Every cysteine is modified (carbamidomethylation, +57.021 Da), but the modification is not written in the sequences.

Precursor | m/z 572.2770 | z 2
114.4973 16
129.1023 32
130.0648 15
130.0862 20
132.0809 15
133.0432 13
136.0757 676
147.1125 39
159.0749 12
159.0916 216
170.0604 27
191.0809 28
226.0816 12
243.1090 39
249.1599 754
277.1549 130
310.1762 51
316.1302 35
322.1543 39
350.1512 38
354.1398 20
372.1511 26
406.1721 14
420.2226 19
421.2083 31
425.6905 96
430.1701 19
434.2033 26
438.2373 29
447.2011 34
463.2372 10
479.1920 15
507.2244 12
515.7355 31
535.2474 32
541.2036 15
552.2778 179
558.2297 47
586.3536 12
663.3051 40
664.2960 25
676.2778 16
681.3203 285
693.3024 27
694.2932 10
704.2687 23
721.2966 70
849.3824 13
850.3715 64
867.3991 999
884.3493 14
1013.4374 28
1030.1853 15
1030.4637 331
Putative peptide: IYWENQYK [99%]
Molecular formula: C55H74N12O15 | Precursor error: -0.2 ppm | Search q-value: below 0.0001 | Neutral mass: 1142.539 Da
Fragment matches: y1-H2O at 129.1023; y1-NH3 at 130.0862; immonium Y at 136.0757; y1 at 147.1125; immonium W at 159.0916; internal NQ at 243.1090; a2 at 249.1599; b2 at 277.1549; y2 at 310.1762; internal WE at 316.1302; internal YW-CO at 322.1543; internal YW at 350.1512; internal ENQ-H2O at 354.1398; internal ENQ at 372.1511; internal NQY at 406.1721; y3-H2O at 420.2226; y3-NH3 at 421.2083; y6-NH3++ at 425.6905; internal WEN at 430.1701; y6++ at 434.2033; y3 at 438.2373; b3 at 463.2372; internal YWE at 479.1920; y7-NH3++ at 507.2244; y7++ at 515.7355; y4-NH3 at 535.2474; y4 at 552.2778; internal WENQ at 558.2297; y5-H2O at 663.3051; y5-NH3 at 664.2960; y5 at 681.3203; y6-H2O at 849.3824; y6-NH3 at 850.3715; y6 at 867.3991; y7-NH3 at 1013.4374; y7 at 1030.4637

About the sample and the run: In terms of species, the sample is from Scophthalmus maximus. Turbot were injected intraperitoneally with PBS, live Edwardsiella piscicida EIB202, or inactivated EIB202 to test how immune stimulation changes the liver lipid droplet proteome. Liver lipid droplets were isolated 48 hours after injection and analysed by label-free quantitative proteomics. Digestion protease: trypsin. Precursors were fragmented using HCD; instrument: Q Exactive HF.